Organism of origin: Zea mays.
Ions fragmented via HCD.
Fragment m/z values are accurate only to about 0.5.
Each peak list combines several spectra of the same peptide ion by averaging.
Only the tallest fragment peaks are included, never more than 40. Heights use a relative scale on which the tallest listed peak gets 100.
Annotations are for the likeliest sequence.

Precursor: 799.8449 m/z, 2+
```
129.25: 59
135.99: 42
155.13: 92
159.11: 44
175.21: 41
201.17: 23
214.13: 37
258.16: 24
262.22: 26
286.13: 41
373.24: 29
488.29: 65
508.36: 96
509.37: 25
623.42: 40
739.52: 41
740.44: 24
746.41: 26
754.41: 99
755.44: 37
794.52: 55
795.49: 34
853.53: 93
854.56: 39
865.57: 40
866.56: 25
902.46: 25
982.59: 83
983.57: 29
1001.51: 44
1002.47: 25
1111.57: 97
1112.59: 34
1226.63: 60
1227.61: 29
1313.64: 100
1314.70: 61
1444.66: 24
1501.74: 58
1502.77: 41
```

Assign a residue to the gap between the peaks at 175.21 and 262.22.
They sit 87.01 apart, and that matches serine (S) (residue mass 87.03).

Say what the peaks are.
y1 +R 175.21, y2 +S 262.22, y4 +FV 508.36, y5 +D 623.42, y6 +M 754.41, y7 +V 853.53, y8 +E 982.59, y9 +E 1111.57, y10 +D 1226.63, y11 +S 1313.64, y12 +M 1444.66, y13 +G 1501.74, b2 +PG 155.13, b3 +M 286.13, b4 +S 373.24, b5 +D 488.29, b7 +EE 746.41, a3 258.16, y4 iso1 509.37, y6 iso1 755.44, y7 iso1 854.56, y8 iso1 983.57, y9 iso1 1112.59, y10 iso1 1227.61, y11 iso1 1314.70, y13 iso1 1502.77

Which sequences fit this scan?
1) PGMSDEEVMDFVSR, probability 0.99

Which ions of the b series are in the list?
b2, b3, b4, b5 and b7.

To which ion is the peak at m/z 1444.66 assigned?
Ion: y12. m/z: 1444.66. Corresponds to the last 12 residues (MSDEEVMDFVSR), charge 1+.

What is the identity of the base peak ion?
The ion y11 gives the peak at m/z 1313.64; it corresponds to the last 11 residues (SDEEVMDFVSR), charge 1+.